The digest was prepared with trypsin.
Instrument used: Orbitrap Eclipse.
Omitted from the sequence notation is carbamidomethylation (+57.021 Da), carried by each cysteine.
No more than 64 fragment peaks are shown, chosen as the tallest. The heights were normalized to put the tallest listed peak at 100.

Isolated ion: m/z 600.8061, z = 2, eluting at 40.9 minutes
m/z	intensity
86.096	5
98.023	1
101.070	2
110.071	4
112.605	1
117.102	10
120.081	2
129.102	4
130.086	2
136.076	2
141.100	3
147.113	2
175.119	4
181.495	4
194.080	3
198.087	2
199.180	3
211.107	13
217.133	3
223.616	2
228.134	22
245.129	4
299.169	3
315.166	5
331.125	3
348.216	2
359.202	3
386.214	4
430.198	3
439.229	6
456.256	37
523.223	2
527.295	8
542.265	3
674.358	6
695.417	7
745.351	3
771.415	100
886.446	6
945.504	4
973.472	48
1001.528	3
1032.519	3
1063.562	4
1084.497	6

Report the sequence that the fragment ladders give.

The precursor appears at m/z 600.8061 with charge 2+; its neutral mass is 1199.598 Da.

With water plus a proton (19.018) as the starting point, the y ladder from the C-terminus reads:
y1 175.119: +156.101 = R
y3 359.202: +184.083 = tentatively P + S, order unknown
y4 456.256: +97.054 = P
y5 527.295: +71.039 = A
y6 674.358: +147.063 = F
y7 771.415: +97.057 = P
y8 886.446: +115.031 = D
y9 973.472: +87.026 = S
Step from the final y ion to the whole peptide (MH+): 227.13 = tentatively A + R, or L/I + N, or Q + V, order unknown

b ladder from the N-terminus, baseline proton = 1.007:
b2 228.134: +227.127 = tentatively A + R, or L/I + N, or Q + V, order unknown
b3 315.166: +87.032 = S
b4 430.198: +115.032 = D
b? 745.351: +315.153 = a gap (residues unknown)

Reading, N- to C-terminus: [227.127 Da]SDPFAP[184.083 Da]R (unresolved stretches are given as masses).

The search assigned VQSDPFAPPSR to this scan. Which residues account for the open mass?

227.127 = VQ (calculated 227.127)
184.083 = PS (calculated 184.085)
The whole peptide comes to 1199.593 Da, against 1199.598 measured.

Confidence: 99%
Annotated peaks: [(771.42, "y7"), (973.47, "y9"), (456.26, "y4"), (228.13, "b2"), (211.11, "b2-NH3"), (527.30, "y5"), (886.45, "y8"), (674.36, "y6"), (1084.50, "y10-NH3"), (439.23, "y4-NH3"), (315.17, "b3"), (175.12, "y1"), (386.21, "y7²⁺"), (245.13, "int. PF"), (359.20, "y3"), (331.13, "int. QSD"), (542.27, "y10-H2O²⁺"), (745.35, "b7"), (430.20, "b4"), (217.13, "int. PF-CO"), (101.07, "imm Q"), (120.08, "imm F")]